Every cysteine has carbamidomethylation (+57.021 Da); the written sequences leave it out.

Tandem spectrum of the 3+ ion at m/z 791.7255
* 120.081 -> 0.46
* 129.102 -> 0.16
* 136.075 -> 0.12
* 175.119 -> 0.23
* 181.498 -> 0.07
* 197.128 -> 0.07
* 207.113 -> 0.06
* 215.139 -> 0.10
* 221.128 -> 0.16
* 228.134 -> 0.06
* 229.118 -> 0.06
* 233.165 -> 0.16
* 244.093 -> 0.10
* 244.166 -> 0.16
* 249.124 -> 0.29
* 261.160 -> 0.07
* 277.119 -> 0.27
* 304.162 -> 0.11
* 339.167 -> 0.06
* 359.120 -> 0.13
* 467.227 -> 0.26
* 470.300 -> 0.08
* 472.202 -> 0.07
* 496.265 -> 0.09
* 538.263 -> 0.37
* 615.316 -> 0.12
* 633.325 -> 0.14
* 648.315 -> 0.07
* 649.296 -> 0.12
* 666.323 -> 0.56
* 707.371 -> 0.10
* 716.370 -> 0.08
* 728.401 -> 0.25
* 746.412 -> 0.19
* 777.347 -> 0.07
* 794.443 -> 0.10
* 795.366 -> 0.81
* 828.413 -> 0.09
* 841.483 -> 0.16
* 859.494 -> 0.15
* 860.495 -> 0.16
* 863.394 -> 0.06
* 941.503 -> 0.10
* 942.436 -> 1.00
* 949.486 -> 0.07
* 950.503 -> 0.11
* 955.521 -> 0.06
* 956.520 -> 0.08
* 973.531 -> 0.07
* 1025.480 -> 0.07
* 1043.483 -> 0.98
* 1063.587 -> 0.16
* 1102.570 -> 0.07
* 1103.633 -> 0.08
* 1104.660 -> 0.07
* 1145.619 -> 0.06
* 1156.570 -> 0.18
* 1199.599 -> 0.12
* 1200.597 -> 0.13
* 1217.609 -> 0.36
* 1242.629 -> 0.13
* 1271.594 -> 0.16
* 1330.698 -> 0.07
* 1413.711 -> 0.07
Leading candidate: EFIKDILNEDLTFEQAYER (almost certain, 99%)
PTMs: none
Theoretical neutral mass: 2372.1536 Da
Bond coverage: 15 of 18
Peaks accounted for: 942.44 y7, 1043.48 y8, 795.37 y6, 666.32 y5, 120.08 imm(F), 538.26 y4, 1217.61 b10, 249.12 a2, 277.12 b2, 467.23 y3, 728.40 b6-H2O, 175.12 y1, 746.41 b6, 1156.57 y9, 1271.59 y10, 841.48 b7-H2O, 860.50 b7 M+1, 233.17 int FI-CO, 859.49 b7, 633.33 b5, 1200.60 b10-H2O M+1, 359.12 int NED, 649.30 y5-NH3, 615.32 b5-H2O, 1199.60 b10-H2O, 136.08 imm(Y), 304.16 y2, 244.09 int NE, 215.14 int LT, 707.37 b12-H2O++, 956.52 b8-NH3, 470.30 int IKDI, 716.37 b12++, 1025.48 y8-H2O, 648.32 y5-H2O, 973.53 b8, 1330.70 b11, 261.16 int FI, 472.20 int LNED, 197.13 int LT-H2O, 228.13 int LN, 229.12 int DI, 955.52 b8-H2O

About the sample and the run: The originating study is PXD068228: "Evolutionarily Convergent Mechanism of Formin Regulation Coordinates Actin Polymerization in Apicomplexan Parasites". Sample source (organism): Toxoplasma gondii ME49. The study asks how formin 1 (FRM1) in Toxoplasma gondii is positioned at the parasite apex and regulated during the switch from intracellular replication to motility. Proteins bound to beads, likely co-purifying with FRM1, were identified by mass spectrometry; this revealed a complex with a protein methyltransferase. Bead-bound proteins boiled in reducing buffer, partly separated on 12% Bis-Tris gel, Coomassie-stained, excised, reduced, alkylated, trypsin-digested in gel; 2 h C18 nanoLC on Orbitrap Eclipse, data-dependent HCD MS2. Conditions of this sample: strain: ME49; extract: in-gel tryptic digest. Protease: trypsin. The data come from Orbitrap Eclipse.